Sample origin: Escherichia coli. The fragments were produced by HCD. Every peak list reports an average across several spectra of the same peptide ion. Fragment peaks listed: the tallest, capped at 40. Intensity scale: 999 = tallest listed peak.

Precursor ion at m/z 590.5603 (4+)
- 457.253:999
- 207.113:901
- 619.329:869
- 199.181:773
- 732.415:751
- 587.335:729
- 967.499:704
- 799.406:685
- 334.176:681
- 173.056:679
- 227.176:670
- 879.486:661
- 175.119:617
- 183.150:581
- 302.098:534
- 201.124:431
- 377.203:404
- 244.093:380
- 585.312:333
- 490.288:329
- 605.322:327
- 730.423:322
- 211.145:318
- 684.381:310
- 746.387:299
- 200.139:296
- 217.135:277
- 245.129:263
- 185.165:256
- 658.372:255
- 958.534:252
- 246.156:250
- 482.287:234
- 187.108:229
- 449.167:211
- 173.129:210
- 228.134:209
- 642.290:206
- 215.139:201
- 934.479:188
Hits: {"KQSPFSFVLPFNPADVQPNAR": "90%"}
Mods: none
Elemental formula: C109H163N29O30
Order not fixed by the main ion series: K1-N12, P13-A14, P18-N19
Fragment assignments: {"y4+": 457.253, "y9+": 967.499, "y7+": 799.406, "y6-NH3++": 334.176, "y1+": 175.119, "y5+": 585.312, "y6+": 684.381, "y2+": 246.156, "internal PFNPAD": 642.290}